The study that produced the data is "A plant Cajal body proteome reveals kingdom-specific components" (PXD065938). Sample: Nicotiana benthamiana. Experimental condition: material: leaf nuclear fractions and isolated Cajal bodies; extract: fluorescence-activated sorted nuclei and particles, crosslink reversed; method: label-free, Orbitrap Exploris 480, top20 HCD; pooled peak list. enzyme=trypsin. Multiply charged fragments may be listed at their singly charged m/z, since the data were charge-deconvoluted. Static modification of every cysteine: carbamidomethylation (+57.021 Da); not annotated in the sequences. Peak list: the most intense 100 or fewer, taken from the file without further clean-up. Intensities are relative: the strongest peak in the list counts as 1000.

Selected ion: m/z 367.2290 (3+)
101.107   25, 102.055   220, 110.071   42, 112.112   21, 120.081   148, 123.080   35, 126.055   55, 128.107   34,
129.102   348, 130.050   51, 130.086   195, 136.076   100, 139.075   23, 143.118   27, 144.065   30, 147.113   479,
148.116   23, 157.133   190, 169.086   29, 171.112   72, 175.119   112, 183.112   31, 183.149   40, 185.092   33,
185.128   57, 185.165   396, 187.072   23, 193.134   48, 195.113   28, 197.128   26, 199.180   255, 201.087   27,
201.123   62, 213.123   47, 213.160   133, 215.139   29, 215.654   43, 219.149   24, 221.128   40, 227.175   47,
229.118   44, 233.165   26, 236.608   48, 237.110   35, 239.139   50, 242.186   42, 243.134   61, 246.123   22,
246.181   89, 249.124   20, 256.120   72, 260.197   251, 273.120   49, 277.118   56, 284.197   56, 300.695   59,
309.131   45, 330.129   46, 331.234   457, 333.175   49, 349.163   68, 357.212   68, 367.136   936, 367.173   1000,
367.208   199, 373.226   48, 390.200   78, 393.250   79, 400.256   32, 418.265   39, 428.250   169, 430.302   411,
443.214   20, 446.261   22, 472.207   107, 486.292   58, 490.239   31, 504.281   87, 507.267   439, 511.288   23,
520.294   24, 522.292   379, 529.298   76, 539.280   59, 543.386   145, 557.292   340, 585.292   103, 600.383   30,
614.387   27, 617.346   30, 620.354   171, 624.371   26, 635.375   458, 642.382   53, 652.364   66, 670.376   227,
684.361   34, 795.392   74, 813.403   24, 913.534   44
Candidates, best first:
1. KVEAELVALK [very strong]
Theoretical neutral mass: 1098.6649 Da
Intensity explained: 34%
Bonds covered: 8 of 9
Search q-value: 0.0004
Observed mass: 1098.665 Da
Order not fixed by the main ion series: V2-E3
Identified fragments: a1 (101.107) | imm E (102.055) | y1-H2O (129.102) | y1-NH3 (130.086) | y1 (147.113) | y1 isotope (148.116) | y4^2 (215.654) | y2-H2O (242.186) | y2 (260.197) | internal LVA (284.197) | internal EAE (330.129) | y3 (331.234) | b3 (357.212) | a4 (400.256) | b4 (428.250) | y4 (430.302) | internal EAEL (443.214) | y9^2 (486.292) | a5 (529.298) | b5-H2O (539.280) | y5 (543.386) | b5 (557.292) | a6 (642.382) | b6-H2O (652.364) | b6 (670.376)